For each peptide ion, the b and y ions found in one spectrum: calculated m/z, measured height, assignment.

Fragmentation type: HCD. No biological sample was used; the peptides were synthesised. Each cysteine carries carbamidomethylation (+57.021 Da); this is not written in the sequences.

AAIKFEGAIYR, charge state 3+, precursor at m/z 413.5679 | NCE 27
855.436 1000 (y7); 492.269 608 (y8²⁺); 338.182 493 (y2);
451.261 448 (b9²⁺); 451.266 448 (y3); 579.325 366 (y5);
548.811 315 (y9²⁺); 708.367 313 (y6); 584.330 232 (y10²⁺);
143.081 225 (b2); 717.393 161 (b7); 522.303 119 (y4);
983.531 111 (y8); 175.119 92 (y1); 788.430 82 (b8);
226.137 65 (y3²⁺); 531.329 29 (b5); 256.166 27 (b3);
660.372 24 (b6); 359.200 13 (b7²⁺); 384.261 11 (b4)

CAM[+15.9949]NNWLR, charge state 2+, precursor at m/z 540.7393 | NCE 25
849.404 1000 (y6); 702.368 627 (y5); 232.075 583 (b2);
175.119 511 (y1); 288.203 399 (y2); 588.325 285 (y4);
474.282 281 (y3); 379.110 230 (b3); 425.205 183 (y6²⁺);
460.724 165 (y7²⁺); 920.441 134 (y7); 793.276 46 (b6);
607.196 42 (b5)

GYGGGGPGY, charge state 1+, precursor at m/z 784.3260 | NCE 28
336.155 1000 (y3); 393.177 337 (y4); 564.241 230 (y7);
450.198 98 (y5); 507.220 97 (y6); 546.231 96 (b7);
603.252 81 (b8); 449.178 66 (b6); 727.305 27 (y8);
239.103 21 (y2); 392.156 12 (b5); 335.135 10 (b4);
221.092 8 (b2); 278.114 6 (b3); 182.081 6 (y1)

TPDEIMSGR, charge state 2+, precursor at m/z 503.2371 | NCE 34
807.367 1000 (y7); 450.213 637 (y4); 452.713 567 (y8²⁺);
563.297 526 (y5); 692.340 523 (y6); 319.172 212 (y3);
175.119 165 (y1); 904.419 161 (y8); 199.108 161 (b2);
443.177 132 (b4); 314.135 126 (b3); 232.140 46 (y2);
556.261 12 (b5)

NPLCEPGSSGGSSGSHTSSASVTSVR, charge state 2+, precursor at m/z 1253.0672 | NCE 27
946.441 1000 (y21²⁺); 1891.874 834 (y21); 614.260 718 (b5);
1196.046 649 (y25²⁺); 1090.977 544 (y23²⁺); 1147.519 446 (y24²⁺);
462.267 311 (y4); 325.187 288 (b3); 485.218 250 (b4);
175.119 233 (y1); 1010.962 228 (y22²⁺); 893.469 206 (y9);
648.367 202 (y6); 994.516 200 (y10); 1131.575 190 (y11);
806.437 182 (y8); 855.367 180 (b8); 1563.736 176 (y17);
212.103 131 (b2); 361.219 127 (y3); 1612.666 109 (b17);
1650.768 102 (y18); 561.336 98 (y5); 942.399 97 (b9);
1275.629 81 (y13); 1511.618 79 (b16)

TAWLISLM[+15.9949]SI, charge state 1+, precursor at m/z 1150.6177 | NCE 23
585.340 1000 (b5); 932.491 900 (b8); 566.285 704 (y5);
472.255 701 (b4); 1019.523 536 (b9); 672.372 426 (b6);
679.370 386 (y6); 785.456 328 (b7); 978.533 320 (y8);
792.454 232 (y7); 359.171 147 (b3); 366.169 132 (y3);
479.253 110 (y4)

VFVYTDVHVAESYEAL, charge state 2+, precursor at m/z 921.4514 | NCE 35
247.144 1000 (b2); 132.102 204 (y1); 203.139 181 (y2);
346.213 162 (b3); 961.478 153 (b8); 1060.546 112 (b9);
725.350 84 (b6); 1260.626 72 (b11); 824.419 63 (b7);
1347.658 55 (b12); 1018.484 32 (y9)

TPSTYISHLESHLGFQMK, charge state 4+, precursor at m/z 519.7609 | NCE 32
610.302 1000 (y5); 707.351 864 (y12²⁺); 663.835 471 (y11²⁺);
763.893 439 (y13²⁺); 723.386 422 (y6); 626.645 405 (y16³⁺);
845.424 391 (y14²⁺); 595.305 376 (y10²⁺); 199.108 356 (b2);
136.075 351 (Imm-Y); 563.952 291 (y14³⁺); 597.635 243 (y15³⁺);
278.153 223 (y2); 147.113 211 (y1); 474.242 208 (y8²⁺);
658.996 194 (y17³⁺); 442.892 161 (y11³⁺); 553.280 157 (y4);
939.464 151 (y16²⁺); 1076.519 148 (y9); 663.335 139 (b6);
1189.603 111 (y10); 947.477 108 (y8); 471.903 107 (y12³⁺);
538.763 100 (y9²⁺); 362.197 99 (y6²⁺); 430.726 97 (y7²⁺);
895.948 96 (y15²⁺); 509.598 89 (y13³⁺); 406.212 83 (y3);
286.140 72 (b3); 557.611 59 (b15³⁺); 860.445 56 (y7);
550.251 47 (b5); 565.280 42 (b10²⁺); 608.796 37 (b11²⁺);
444.217 35 (b8²⁺); 1413.694 33 (y12); 600.297 33 (b16³⁺);
677.325 27 (b12²⁺); 500.759 26 (b9²⁺); 887.426 24 (b8);
750.367 22 (b7); 508.588 22 (b14³⁺); 1216.584 20 (b11);
451.886 19 (b12³⁺); 387.187 18 (b4); 1326.662 15 (y11);
1129.552 14 (b10); 397.206 13 (y10³⁺); 835.912 13 (b15²⁺);
489.581 11 (b13³⁺)

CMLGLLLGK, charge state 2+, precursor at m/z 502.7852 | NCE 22
713.492 1000 (y7); 600.408 646 (y6); 292.078 613 (b2);
405.162 268 (b3); 204.134 211 (y2); 430.302 131 (y4);
317.218 120 (y3); 844.532 82 (y8); 688.352 81 (b6);
801.436 64 (b7); 543.386 55 (y5); 575.268 51 (b5);
462.184 40 (b4); 147.113 31 (y1); 357.250 28 (y7²⁺);
422.770 14 (y8²⁺); 858.458 9 (b8)

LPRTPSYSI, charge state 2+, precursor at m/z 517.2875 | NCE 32
219.134 1000 (y2); 815.441 967 (b7); 132.102 568 (y1);
902.473 554 (b8); 652.378 450 (b6); 920.484 322 (y8);
451.740 153 (b8²⁺); 823.431 93 (y7); 468.293 74 (b4);
326.692 62 (b6²⁺); 367.245 59 (b3); 460.745 36 (y8²⁺);
382.197 31 (y3); 408.224 28 (b7²⁺); 566.282 19 (y5);
211.144 17 (b2); 667.330 13 (y6); 565.346 8 (b5);
283.176 6 (b5²⁺)

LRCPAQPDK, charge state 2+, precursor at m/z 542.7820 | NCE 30
726.372 1000 (b6); 359.193 661 (y3); 938.451 280 (b8);
147.113 225 (y1); 598.313 142 (b5); 262.140 100 (y2);
815.372 98 (y7); 655.341 81 (y6); 270.192 41 (b2);
299.660 34 (b5²⁺); 363.689 33 (b6²⁺)

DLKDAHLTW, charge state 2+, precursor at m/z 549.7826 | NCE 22
447.738 1000 (b8²⁺); 306.145 578 (y2); 793.420 549 (b7);
492.269 538 (y8²⁺); 205.097 514 (y1); 435.727 263 (y7²⁺);
894.468 240 (b8); 870.447 201 (y7); 680.336 188 (b6);
742.352 172 (y6); 397.214 145 (b7²⁺); 229.118 104 (b2);
556.288 75 (y4); 472.240 60 (b4); 419.229 56 (y3);
627.325 50 (y5); 543.277 47 (b5); 340.672 44 (b6²⁺);
357.213 14 (b3)

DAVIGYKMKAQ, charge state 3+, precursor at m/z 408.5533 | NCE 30
469.760 1000 (y8²⁺); 147.076 816 (y1); 413.218 747 (y7²⁺);
825.429 479 (y7); 187.071 450 (b2); 519.294 386 (y9²⁺);
477.249 383 (y4); 605.344 269 (y5); 346.208 160 (y3);
384.707 130 (y6²⁺); 303.176 118 (y5²⁺); 218.114 107 (y2);
768.407 81 (y6); 938.513 49 (y8); 286.140 48 (b3)